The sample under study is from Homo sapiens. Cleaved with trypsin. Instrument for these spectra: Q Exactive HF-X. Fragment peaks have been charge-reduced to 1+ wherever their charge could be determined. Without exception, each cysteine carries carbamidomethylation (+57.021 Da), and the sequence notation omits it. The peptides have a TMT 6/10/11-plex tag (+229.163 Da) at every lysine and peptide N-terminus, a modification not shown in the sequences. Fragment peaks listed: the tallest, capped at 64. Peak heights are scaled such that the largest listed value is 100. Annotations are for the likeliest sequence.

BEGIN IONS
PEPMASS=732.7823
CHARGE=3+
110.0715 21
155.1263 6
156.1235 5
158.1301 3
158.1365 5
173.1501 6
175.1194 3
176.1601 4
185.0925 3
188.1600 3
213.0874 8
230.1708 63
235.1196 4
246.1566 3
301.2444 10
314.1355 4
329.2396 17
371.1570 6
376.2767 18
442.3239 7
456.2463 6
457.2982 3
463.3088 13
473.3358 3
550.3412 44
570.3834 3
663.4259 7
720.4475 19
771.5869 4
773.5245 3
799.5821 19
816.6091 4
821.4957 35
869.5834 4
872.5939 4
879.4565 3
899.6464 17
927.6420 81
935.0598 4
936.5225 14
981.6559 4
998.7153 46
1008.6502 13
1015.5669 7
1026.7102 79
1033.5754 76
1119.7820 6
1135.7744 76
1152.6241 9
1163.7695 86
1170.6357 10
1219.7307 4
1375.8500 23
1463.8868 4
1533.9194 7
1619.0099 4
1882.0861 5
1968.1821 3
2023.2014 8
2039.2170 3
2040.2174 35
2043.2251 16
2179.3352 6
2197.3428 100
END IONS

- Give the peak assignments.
  376.2767 [y1] | 463.3088 [y2] | 550.3412 [y3] | 663.4259 [y4] | 720.4475 [y5] | 821.4957 [y6] | 936.5225 [y7] | 1033.5754 [y8] | 1170.6357 [y9] | 329.2396 [b1] | 442.3239 [b2] | 799.5821 [b3] | 927.6420 [b4] | 1026.7102 [b5] | 1163.7695 [b6] | 1375.8500 [b8] | 1533.9194 [b10] | 1015.5669 [y8-H2O] | 1152.6241 [y9-H2O] | 301.2444 [a1] | 771.5869 [a3] | 899.6464 [a4] | 998.7153 [a5] | 1135.7744 [a6] | 185.0925 [PD-CO internal] | 213.0874 [PD internal] | 235.1196 [HP internal] | 314.1355 [PDT internal] | 371.1570 [PDTG internal] | 110.0715 [Imm-H] | 230.1708 [tag ion]

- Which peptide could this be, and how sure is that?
    VLKQVHPDTGISSK [99%]

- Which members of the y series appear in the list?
  y1, y2, y3, y4, y5, y6, y7, y8 and y9.

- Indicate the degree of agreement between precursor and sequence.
  Calculation gives m/z 732.7822, hence an error of +0.2 ppm.

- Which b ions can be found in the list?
  b1, b2, b3, b4, b5, b6, b8 and b10.

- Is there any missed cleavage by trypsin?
  1, C-terminal to K3.